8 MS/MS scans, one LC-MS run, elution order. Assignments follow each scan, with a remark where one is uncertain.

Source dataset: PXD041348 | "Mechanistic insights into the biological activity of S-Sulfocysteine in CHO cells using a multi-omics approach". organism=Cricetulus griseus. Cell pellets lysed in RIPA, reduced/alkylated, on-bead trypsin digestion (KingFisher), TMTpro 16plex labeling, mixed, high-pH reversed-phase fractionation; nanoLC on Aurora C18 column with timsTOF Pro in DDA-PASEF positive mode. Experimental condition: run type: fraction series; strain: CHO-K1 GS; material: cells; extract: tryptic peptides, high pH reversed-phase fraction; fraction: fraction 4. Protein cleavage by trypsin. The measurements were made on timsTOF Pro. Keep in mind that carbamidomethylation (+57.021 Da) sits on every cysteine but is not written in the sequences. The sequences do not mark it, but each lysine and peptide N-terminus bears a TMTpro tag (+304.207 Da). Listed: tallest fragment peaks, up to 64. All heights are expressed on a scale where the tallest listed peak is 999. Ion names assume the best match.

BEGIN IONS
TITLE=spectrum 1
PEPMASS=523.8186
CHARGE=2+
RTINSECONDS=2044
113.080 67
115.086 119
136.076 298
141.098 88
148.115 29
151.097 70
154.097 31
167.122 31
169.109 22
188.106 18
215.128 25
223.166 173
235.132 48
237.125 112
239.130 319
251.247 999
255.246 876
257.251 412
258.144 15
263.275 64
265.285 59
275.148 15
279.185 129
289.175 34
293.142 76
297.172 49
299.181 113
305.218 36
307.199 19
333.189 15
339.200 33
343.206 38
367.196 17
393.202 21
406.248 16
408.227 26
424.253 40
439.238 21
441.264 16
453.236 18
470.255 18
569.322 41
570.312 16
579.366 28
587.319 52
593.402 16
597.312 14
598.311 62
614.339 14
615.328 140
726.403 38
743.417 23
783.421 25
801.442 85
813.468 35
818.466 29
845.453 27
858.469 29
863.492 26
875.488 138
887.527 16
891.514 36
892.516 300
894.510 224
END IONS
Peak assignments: -
Putative peptide: unassigned
Precursor neutral mass: 1045.623 Da

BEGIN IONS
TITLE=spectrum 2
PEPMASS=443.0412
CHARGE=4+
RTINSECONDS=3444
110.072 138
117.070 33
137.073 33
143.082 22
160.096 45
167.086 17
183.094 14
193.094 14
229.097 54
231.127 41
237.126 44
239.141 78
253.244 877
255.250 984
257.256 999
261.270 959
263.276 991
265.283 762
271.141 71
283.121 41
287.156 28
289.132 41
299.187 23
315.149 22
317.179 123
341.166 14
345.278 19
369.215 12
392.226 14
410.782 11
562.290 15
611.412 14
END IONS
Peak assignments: -
Putative peptide: unassigned
Precursor neutral mass: 1768.136 Da

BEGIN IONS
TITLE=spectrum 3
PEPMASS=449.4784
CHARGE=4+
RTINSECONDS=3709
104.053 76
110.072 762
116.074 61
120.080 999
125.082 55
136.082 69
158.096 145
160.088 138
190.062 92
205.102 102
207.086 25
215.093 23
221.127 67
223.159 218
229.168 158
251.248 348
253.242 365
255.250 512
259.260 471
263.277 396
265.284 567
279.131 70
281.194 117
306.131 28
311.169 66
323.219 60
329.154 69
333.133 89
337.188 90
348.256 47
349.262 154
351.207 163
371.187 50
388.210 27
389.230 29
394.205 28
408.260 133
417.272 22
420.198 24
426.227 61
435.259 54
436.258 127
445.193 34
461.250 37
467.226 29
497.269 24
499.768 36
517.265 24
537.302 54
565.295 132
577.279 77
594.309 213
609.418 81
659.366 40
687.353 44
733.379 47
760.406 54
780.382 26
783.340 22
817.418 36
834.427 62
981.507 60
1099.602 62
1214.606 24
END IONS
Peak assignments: 104.053 immonium M, 110.072 immonium H, 120.080 immonium F, 205.102 y3-NH3++, 408.260 a1+, 420.198 internal PANH, 426.227 y3+, 436.258 b1+, 499.768 y8++, 537.302 a2+, 565.295 b2+, 577.279 y5-NH3+, 594.309 y5+, 733.379 y6-NH3+, 834.427 y7-NH3+, 981.507 y8-NH3+
Putative peptide: MEMTFTRPANHR, probability 45% or something else, probability 55%
Precursor neutral mass: 1793.884 Da

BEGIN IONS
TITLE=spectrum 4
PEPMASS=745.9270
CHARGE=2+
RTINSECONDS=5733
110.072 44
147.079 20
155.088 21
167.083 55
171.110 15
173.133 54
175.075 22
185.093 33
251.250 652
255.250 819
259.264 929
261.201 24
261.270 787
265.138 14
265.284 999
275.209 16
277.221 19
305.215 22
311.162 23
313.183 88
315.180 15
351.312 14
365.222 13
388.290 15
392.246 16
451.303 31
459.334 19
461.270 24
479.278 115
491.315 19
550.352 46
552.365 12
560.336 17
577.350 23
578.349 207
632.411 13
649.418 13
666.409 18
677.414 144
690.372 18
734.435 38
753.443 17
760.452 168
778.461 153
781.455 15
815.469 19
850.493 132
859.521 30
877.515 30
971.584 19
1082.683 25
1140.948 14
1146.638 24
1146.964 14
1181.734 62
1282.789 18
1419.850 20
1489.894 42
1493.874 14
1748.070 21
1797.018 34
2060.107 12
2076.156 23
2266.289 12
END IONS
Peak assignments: -
Putative peptide: no confident match
Precursor neutral mass: 1489.839 Da

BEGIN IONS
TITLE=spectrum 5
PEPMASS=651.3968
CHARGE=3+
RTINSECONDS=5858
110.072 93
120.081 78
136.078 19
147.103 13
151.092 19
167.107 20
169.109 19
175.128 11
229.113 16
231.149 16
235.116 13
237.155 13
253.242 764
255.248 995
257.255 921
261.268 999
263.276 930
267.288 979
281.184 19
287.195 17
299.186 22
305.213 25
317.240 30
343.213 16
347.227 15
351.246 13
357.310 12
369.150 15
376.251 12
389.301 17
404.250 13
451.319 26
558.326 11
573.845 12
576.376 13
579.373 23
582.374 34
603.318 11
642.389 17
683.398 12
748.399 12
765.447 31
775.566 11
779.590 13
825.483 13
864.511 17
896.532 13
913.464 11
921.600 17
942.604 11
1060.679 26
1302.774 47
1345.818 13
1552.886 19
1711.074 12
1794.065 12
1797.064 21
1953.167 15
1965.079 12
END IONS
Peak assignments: 120.081 immonium F, 305.213 cleaved tag, 451.319 y1+, 579.373 y2+, 765.447 y4+, 864.511 y5+, 1302.774 b6+
Putative peptide: KFGFVDAQK, probability 75% or something else, probability 25%
Precursor neutral mass: 1951.169 Da

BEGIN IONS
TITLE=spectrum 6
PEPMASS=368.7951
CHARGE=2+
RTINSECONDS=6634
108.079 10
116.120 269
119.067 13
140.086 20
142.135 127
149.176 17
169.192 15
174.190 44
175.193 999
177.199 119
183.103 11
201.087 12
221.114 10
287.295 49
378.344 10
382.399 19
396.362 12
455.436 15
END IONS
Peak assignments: -
Putative peptide: no confident match
Precursor neutral mass: 735.576 Da

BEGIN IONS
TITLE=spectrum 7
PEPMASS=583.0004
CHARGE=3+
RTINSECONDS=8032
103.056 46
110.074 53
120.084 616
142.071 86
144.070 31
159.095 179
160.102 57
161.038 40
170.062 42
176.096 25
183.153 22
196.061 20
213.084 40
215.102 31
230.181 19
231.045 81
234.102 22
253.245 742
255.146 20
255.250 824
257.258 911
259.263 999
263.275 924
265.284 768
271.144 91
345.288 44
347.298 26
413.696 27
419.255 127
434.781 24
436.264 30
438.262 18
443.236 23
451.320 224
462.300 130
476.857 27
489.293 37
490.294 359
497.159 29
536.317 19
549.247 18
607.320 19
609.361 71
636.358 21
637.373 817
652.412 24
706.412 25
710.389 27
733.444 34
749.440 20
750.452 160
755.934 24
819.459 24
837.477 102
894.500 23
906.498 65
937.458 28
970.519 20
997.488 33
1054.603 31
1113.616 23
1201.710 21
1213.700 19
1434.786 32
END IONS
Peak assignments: 419.255 b1+, 451.320 y1+, 462.300 a2+, 490.294 b2+, 609.361 a3+, 637.373 b3+, 733.444 y3-NH3+, 750.452 b4+, 819.459 b5-H2O+, 837.477 b5+
Putative peptide: NAFISCIWK, probability 75% or something else, probability 25%
Precursor neutral mass: 1745.979 Da

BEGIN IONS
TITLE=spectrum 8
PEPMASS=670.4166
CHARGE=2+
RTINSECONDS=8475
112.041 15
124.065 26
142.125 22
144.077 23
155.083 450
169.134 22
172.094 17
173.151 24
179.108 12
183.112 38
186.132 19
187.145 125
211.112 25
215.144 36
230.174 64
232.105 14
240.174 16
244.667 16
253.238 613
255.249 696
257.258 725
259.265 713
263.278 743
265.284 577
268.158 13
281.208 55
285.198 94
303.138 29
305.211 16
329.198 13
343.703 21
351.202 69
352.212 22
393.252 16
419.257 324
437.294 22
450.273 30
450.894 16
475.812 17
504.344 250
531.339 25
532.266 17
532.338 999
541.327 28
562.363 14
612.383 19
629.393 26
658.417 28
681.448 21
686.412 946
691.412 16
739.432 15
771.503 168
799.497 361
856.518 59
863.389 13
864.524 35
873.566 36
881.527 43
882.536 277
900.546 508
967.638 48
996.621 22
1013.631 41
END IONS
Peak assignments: -
Putative peptide: unknown
Precursor neutral mass: 1338.819 Da